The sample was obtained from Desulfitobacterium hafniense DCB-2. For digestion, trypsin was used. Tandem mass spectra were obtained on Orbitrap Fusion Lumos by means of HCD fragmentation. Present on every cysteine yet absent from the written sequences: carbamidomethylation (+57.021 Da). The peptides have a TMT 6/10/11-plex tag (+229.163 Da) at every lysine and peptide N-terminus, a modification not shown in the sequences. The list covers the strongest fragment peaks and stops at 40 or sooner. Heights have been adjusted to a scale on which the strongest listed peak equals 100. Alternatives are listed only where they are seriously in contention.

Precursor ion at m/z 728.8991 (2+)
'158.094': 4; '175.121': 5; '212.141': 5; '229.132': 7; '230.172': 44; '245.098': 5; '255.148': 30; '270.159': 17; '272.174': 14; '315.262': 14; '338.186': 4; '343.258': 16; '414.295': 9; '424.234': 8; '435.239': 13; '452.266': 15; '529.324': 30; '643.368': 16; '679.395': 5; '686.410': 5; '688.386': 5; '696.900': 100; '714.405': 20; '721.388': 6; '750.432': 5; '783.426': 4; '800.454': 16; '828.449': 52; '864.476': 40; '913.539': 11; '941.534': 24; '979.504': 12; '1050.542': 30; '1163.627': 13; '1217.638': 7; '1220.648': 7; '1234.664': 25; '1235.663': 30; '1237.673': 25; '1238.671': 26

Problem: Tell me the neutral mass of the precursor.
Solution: The m/z less the proton mass (1.00728), all multiplied by 2, is 1455.784 Da.

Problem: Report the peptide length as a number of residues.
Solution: 11 amino acid residues.

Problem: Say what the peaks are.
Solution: [(175.121, "y1 +R"), (272.174, "y2 +P"), (343.258, "b1 +L"), (414.295, "b2 +A"), (529.324, "b3 +D"), (643.368, "b4 +N"), (714.405, "b5 +A"), (828.449, "b6 +N"), (941.534, "b7 +L"), (158.094, "y1-NH3"), (255.148, "y2-NH3"), (452.266, "y4-CH4SO"), (679.395, "y6-CH4SO"), (750.432, "y7-CH4SO"), (864.476, "y8-CH4SO"), (979.504, "y9-CH4SO"), (1050.542, "y10-CH4SO"), (315.262, "a1"), (686.410, "a5"), (800.454, "a6"), (913.539, "a7"), (696.900, "prec-CH4SO++"), (230.172, "tag ion")]

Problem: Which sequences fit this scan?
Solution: LADNANLPM[+15.9949]PR
Est. probability: 0.99
Runners-up: n/a

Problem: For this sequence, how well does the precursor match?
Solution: Theory gives m/z 728.8926; the error is then +8.9 ppm.

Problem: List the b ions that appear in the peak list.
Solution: b1, b2, b3, b4, b5, b6 and b7.

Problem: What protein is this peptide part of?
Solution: Protease HtpX homolog (htpX, B8G2E4), residues 80 to 90.